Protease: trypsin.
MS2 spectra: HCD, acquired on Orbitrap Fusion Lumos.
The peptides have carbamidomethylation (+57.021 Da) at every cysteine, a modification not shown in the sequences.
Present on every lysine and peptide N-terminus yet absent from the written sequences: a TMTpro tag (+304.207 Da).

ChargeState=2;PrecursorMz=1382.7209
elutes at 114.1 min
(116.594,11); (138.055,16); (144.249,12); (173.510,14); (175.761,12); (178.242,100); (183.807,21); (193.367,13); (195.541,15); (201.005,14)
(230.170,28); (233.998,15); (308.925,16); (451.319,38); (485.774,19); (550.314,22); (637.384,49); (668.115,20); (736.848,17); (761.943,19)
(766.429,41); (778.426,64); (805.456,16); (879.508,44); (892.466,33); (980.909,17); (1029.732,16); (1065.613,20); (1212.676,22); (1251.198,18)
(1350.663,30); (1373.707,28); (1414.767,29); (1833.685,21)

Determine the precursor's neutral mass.
By the relation M = (m/z − 1.00728) × 2, M is 2763.427 Da.

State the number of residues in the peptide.
21 residues in total.

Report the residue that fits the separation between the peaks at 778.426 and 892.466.
They sit 114.040 apart, and that matches asparagine (N) (residue mass 114.043).

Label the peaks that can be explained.
ion	m/z
y1 +K	451.319
y3 +GE	637.384
y4 +E	766.429
y5 +L	879.508
y7 +SV	1065.613
y8 +F	1212.676
y10 +TT	1414.767
b3 +SAS	550.314
b5 +LD	778.426
b6 +N	892.466
b11	1350.663
prec-H2O++	1373.707

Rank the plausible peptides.
SASLDNGGCALTTFSVLEGEK (99%)

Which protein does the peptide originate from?
Sterol O-acyltransferase 1 (SOAT1, P35610), residues 84 to 104.

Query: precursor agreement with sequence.
Expected m/z 1382.7196; deviation +1.0 ppm.